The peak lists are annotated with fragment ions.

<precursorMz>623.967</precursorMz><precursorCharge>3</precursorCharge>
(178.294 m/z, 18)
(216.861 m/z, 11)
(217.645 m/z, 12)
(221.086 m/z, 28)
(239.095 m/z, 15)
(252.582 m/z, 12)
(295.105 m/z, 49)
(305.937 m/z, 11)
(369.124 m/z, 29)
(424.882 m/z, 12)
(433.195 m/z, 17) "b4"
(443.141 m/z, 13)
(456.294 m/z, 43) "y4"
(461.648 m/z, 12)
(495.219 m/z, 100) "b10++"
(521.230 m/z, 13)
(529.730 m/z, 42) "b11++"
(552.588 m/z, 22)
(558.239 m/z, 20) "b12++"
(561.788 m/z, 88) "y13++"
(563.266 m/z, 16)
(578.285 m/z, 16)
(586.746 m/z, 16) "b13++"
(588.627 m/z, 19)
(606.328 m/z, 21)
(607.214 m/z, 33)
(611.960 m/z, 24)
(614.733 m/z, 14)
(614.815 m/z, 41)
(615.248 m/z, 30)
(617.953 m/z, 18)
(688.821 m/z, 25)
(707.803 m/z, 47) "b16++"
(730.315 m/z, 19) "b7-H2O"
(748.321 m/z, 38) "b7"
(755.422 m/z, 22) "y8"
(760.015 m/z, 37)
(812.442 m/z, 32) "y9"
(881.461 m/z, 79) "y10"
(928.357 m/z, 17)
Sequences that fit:
* SHHAPMSPGSS[Dehydrated]GGGGQPLAR, toss-up

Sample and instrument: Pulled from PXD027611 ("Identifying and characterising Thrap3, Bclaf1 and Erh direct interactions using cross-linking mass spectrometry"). The sample material stems from Mus musculus. Experimental condition: strain: mouse embryonic stem cells; material: nuclear extract; treatment: DSSO cross-linking; extract: anti-ARID1A immunoprecipitation, high-pH reversed-phase fractionated. The digesting enzyme was trypsin. Fragment spectra were generated by CID and measured on Orbitrap Fusion Lumos.